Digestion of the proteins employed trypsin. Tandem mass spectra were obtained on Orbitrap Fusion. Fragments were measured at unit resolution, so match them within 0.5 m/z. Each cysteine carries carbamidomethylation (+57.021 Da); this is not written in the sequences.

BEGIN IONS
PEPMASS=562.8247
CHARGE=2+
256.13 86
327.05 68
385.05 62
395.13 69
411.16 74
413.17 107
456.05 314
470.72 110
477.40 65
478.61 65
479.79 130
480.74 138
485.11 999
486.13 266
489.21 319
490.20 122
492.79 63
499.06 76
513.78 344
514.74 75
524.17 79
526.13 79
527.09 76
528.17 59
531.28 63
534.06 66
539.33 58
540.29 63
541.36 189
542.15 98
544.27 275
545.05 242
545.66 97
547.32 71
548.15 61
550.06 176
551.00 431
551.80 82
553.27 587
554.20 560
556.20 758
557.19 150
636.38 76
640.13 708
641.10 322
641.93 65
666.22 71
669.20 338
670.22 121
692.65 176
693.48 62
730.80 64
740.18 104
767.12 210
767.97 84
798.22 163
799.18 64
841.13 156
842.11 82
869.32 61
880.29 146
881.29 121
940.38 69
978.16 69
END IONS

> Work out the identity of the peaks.
- y4, 485.11
- y5, 556.20
- y6, 669.20
- y7, 798.22
- y8, 869.32
- y9, 940.38
- y9(2+), 470.72
- b3, 256.13
- b4, 327.05
- b5, 456.05
- b7, 640.13
- y4 isotope, 486.13
- y5 isotope, 557.19
- b7 isotope, 641.10
- y6 isotope, 670.22
- y7 isotope, 799.18

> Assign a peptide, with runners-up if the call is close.
ALAAELAPNVR, 99%

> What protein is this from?
Uncharacterized protein (KP509_01G052800, A0A8T2VGK5), residues 173 to 183; number of other genes with the same peptide: 1.

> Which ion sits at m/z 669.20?
The ion at m/z 669.20 is y6, corresponding to the last 6 residues (LAPNVR), charge 1+.

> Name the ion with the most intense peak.
m/z 485.11 corresponds to y4, i.e. the last 4 residues (PNVR), charge 1+.

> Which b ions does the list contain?
b3, b4, b5 and b7.